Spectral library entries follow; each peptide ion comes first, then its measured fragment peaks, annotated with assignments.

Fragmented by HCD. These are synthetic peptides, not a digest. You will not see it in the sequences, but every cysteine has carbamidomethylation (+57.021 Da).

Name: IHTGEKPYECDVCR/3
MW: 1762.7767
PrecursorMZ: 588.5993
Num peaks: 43
110.071 2 imm H
129.102 7
136.076 1 imm Y
166.061 10
175.119 2 y1
223.155 5 a2
234.124 7
239.114 1 int HT
240.134 1
251.150 31 b2
288.119 1 int TGE
301.188 1
352.198 4 b3
416.215 1 int TGEK
434.217 3 y3
528.261 2 b9²⁺
544.902 19
549.244 2 y4
549.721 5 y8²⁺
550.905 38 y13³⁺
571.255 1
576.595 1
576.922 4
579.254 1
579.780 1
580.232 3
580.308 1
582.284 2
582.596 100 parent-H2O³⁺
613.768 4 y9²⁺
665.791 1 b11²⁺
666.358 1 b6
706.800 13 y11²⁺
709.274 5 y5
748.321 6 y12-H2O²⁺
757.324 78 y12²⁺
816.851 1 y13-H2O²⁺
825.853 3 y13²⁺
838.321 3 y6
907.429 1
929.390 1
1001.381 1 y7
1098.433 10 y8
Estimated probability: 99%